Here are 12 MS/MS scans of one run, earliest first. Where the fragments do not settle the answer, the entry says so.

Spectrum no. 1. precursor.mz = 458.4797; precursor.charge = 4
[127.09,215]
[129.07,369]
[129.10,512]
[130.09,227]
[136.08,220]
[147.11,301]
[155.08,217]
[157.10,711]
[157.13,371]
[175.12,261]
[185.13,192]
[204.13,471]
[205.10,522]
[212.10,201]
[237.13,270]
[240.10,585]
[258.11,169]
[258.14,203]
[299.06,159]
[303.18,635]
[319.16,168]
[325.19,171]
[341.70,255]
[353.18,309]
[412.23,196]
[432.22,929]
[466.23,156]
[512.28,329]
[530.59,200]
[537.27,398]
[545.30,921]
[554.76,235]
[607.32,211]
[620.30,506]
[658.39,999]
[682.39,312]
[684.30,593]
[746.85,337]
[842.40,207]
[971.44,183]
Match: LAGPGVEVHESDEVHQK
Assignment confidence: firm
Mods: none
Chemical formula: C78H123N23O28
Monoisotopic mass: 1829.8908 Da
Error: -0.6 ppm
Labelled peaks:
y1-H2O	129.10
y1-NH3	130.09
y1	147.11
a2	157.13
b2	185.13
y2-NH3	258.14
y3	412.23
y14(3+)	530.59
y9(2+)	554.76
y13(2+)	746.85
y7	842.40
y8	971.44

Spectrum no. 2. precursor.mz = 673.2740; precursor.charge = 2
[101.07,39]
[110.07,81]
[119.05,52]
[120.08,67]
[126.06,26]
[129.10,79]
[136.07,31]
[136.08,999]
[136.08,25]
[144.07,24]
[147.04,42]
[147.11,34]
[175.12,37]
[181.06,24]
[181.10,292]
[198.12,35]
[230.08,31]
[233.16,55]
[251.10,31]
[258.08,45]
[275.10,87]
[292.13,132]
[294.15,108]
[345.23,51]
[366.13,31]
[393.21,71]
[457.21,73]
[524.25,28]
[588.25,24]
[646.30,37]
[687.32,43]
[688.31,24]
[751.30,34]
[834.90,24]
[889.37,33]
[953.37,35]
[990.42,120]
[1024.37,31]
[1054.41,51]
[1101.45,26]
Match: YQTSDYMYM[Oxidation]K
Assignment confidence: firm
Mods: oxidation on M9
Chemical formula: C59H84N12O20S2
Monoisotopic mass: 1344.5366 Da
Error: -2.4 ppm
Labelled peaks:
immonium Q	101.07
y1-H2O	129.10
immonium Y	136.08
y1	147.11
b2-NH3	275.10
b2	292.13
y2	294.15
internal-SDY	366.13
y3-CH4SO	393.21
y3	457.21
y4	588.25
y5-CH4SO	687.32
y7-CH4SO	889.37
y7	953.37
y8-CH4SO	990.42
y8	1054.41

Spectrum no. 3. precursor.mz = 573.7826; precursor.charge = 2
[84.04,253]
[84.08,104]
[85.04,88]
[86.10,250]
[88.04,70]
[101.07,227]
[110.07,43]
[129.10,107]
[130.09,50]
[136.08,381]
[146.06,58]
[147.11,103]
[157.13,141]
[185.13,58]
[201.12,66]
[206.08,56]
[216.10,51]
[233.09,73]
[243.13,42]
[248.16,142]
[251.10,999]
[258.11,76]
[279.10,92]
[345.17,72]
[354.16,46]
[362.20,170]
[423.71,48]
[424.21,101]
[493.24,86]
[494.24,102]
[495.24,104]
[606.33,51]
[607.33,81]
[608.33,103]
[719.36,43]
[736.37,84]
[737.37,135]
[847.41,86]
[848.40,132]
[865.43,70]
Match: not identified

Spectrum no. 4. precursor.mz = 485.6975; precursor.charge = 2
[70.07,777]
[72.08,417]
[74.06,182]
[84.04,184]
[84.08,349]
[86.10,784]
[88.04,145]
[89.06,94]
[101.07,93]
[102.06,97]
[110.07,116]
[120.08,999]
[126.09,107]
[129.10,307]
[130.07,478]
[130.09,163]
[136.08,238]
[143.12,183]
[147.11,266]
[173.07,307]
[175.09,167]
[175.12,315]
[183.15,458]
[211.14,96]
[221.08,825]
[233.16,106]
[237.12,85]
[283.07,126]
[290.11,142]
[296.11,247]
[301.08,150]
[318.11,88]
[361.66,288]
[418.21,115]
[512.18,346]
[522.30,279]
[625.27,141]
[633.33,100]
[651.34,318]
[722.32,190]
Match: C[+45.9877]VPISEC[+45.9877]K
Assignment confidence: good
Labelled peaks:
immonium P	70.07
immonium V	72.08
immonium E-H2O	84.04
immonium K-NH3	84.08
immonium L/I	86.10
immonium E	102.06
y1-H2O	129.10
y1-NH3	130.09
y1	147.11
internal-PI-CO	183.15
internal-PI	211.14
a2	221.08
y2	296.11
y6(2+)	361.66
y4	512.18
y5	625.27
y6	722.32

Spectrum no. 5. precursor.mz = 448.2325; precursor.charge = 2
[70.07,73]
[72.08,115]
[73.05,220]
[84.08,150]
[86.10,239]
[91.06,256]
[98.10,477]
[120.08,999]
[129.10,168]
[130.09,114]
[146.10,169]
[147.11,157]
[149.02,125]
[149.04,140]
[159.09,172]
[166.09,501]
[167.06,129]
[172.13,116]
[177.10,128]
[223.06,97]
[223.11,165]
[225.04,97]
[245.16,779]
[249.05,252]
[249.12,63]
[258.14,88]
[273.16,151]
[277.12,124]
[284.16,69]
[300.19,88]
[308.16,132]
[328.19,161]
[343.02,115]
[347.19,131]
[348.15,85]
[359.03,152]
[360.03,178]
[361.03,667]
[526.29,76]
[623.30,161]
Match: [Delta:H(2)C(2)]-FVFEAEK
Assignment confidence: speculative
Labelled peaks:
immonium V	72.08
immonium K-NH3	84.08
immonium F	120.08
y1-H2O	129.10
y1-NH3	130.09
a1	146.10
y1	147.11
a2	245.16
y2-H2O	258.14
b2	273.16
y3	347.19
internal-FEA	348.15
y5	623.30

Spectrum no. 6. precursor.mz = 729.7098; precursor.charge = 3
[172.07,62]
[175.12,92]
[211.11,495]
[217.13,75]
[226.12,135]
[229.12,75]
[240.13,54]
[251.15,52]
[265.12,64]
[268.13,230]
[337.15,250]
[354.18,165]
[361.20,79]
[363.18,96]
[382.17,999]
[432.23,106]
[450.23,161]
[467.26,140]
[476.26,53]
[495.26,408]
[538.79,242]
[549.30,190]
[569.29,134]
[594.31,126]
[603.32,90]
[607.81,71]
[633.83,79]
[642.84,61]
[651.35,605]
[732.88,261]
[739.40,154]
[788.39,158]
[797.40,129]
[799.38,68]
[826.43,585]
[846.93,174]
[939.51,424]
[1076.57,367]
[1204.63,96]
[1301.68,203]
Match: LN[Ammonia-loss]GNLVEYPQHLSGLHAWR
Assignment confidence: fair
Labelled peaks:
internal-GN	172.07
y1	175.12
b2	211.11
internal-PQ	226.12
internal-VE	229.12
a3	240.13
internal-HL	251.15
b3	268.13
a4	354.18
y2	361.20
internal-PQH	363.18
b4	382.17
y3	432.23
a5	467.26
internal-PQHL	476.26
b5	495.26
y9(2+)	538.79
y4	569.29
y11-NH3(2+)	642.84
y11(2+)	651.35
y12(2+)	732.88
y6	739.40
y13-H2O(2+)	788.39
y13(2+)	797.40
y7	826.43
y14(2+)	846.93
y8	939.51
y9	1076.57
y10	1204.63
y11	1301.68

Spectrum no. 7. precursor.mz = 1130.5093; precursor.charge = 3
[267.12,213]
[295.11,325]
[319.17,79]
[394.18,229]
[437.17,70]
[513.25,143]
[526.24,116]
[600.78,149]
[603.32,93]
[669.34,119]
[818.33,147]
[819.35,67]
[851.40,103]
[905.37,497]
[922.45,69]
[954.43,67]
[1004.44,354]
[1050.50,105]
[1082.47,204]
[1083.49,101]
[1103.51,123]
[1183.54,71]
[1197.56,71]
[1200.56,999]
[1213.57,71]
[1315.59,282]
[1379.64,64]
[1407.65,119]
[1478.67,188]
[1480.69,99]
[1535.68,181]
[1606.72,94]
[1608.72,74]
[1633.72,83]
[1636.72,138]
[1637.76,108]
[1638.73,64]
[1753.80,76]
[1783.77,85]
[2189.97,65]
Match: YMVYPYHQPEVAQFTGYDPVVSC[+45.9877]GVGHGSR
Assignment confidence: good
Labelled peaks:
a2	267.12
b2	295.11
y3	319.17
b3	394.18
internal-TGYD	437.17
y5	513.25
internal-PYHQ	526.24
y12(2+)	600.78
y7	669.34
y8	818.33
y9	905.37
b7	954.43
y10	1004.44
b8	1082.47
y11	1103.51
y12-NH3	1183.54
y12	1200.56
y13	1315.59
a11	1379.64
b11	1407.65
b12	1478.67
y15	1535.68
b13	1606.72
y16	1636.72
b14	1753.80
y17	1783.77
b18	2189.97

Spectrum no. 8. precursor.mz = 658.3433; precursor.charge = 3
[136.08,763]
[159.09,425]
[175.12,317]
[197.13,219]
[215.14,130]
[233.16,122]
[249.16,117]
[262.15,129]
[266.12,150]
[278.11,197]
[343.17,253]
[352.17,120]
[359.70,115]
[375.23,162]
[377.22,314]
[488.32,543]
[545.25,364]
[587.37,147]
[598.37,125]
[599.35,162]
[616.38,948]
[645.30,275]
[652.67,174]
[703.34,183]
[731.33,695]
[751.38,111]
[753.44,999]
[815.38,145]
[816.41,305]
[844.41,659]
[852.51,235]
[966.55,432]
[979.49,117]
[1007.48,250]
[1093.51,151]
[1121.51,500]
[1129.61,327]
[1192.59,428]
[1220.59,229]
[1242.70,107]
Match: RGEW[Oxidation]WLYNVHQLLSR
Assignment confidence: good
Mods: oxidation on W4
Chemical formula: C91H133N27O23
Monoisotopic mass: 1972.0068 Da
Error: +0.7 ppm
Labelled peaks:
immonium Y	136.08
immonium W	159.09
y1	175.12
y2	262.15
internal-HQ	266.12
internal-YN	278.11
b3	343.17
y3	375.23
y6(2+)	377.22
y4	488.32
b4	545.25
y5-H2O	598.37
y5-NH3	599.35
y5	616.38
precursor-NH3(3+)	652.67
a5	703.34
b5	731.33
y6	753.44
a6	816.41
b6	844.41
y7	852.51
y8	966.55
b7	1007.48
a8	1093.51
b8	1121.51
y9	1129.61
a9	1192.59
b9	1220.59
y10	1242.70

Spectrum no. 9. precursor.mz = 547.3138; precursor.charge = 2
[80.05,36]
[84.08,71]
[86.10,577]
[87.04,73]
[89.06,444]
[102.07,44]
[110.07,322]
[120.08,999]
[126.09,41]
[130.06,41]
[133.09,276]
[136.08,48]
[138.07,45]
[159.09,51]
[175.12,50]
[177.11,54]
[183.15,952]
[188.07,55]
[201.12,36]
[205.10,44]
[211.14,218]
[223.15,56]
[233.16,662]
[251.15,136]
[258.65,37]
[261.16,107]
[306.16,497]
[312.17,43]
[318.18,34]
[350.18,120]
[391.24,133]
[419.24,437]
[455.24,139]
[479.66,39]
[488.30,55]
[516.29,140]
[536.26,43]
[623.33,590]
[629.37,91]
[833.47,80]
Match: FLPIPAHIW
Assignment confidence: firm
Mods: none
Chemical formula: C57H80N12O10
Monoisotopic mass: 1092.6120 Da
Error: +0.9 ppm
Labelled peaks:
immonium L/I	86.10
immonium H	110.07
immonium F	120.08
immonium W	159.09
internal-LP-CO	183.15
y1	205.10
internal-LP	211.14
internal-HI-CO	223.15
a2	233.16
internal-HI	251.15
b2	261.16
internal-PAH	306.16
y5(2+)	312.17
y2	318.18
internal-IPAH	419.24
y3	455.24
internal-PIPAH	516.29
y5	623.33
internal-PIPAHI	629.37
y7	833.47

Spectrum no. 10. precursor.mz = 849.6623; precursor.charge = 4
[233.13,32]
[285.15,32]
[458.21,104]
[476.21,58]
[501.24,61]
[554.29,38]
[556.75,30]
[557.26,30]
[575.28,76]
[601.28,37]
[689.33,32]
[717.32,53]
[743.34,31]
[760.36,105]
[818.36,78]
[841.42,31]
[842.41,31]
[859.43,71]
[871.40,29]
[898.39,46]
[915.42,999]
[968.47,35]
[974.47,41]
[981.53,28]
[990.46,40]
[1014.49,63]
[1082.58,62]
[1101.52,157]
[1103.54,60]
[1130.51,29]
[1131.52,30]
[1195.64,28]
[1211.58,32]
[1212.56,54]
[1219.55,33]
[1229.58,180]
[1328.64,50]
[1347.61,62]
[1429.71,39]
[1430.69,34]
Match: no peptide assigned

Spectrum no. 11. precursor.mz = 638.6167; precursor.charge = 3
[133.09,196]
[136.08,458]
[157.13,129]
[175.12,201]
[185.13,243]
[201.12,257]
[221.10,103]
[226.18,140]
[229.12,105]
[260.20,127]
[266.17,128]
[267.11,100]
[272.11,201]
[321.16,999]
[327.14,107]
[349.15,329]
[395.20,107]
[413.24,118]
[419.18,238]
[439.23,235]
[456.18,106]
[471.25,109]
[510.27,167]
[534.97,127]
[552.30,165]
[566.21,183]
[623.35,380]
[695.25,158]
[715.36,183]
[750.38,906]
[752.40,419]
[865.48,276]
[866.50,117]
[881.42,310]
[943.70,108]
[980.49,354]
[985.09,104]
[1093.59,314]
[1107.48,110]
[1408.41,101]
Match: [Delta:H(2)C(2)]-MNFM[Oxidation]EIDEFYYELK
Assignment confidence: good
Mods: an acetaldehyde adduct on the N-terminus and oxidation on M4
Monoisotopic mass: 1912.8263 Da
Error: +1.0 ppm
Labelled peaks:
immonium Y	136.08
y2	260.20
b2	272.11
b3	419.18
y4	552.30
b4	566.21
b5	695.25
y5	715.36

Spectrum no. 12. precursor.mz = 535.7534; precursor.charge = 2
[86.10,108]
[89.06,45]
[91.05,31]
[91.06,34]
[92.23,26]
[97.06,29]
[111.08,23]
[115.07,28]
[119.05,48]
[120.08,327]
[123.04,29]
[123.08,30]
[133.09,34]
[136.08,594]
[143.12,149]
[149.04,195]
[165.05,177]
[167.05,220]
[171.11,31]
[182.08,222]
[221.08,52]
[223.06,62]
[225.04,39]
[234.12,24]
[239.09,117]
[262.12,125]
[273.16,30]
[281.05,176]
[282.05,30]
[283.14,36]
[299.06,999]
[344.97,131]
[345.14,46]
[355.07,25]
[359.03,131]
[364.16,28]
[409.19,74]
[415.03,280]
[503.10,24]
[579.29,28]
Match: GLFNFFYY
Assignment confidence: tentative
Labelled peaks:
immonium L/I	86.10
immonium F	120.08
immonium Y	136.08
a2	143.12
b2	171.11
y1	182.08
y2	345.14
internal-FNF	409.19
b5	579.29

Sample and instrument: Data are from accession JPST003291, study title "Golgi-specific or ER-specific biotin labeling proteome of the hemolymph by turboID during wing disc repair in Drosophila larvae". This one is from Drosophila melanogaster. The sample: material: larval hemolymph; genotype: fat body Mgat2-V5-TurboID (Golgi-targeted); treatment: wing disc ablation. Protease for the digest: trypsin. Instrument: Q Exactive (fragmentation by HCD).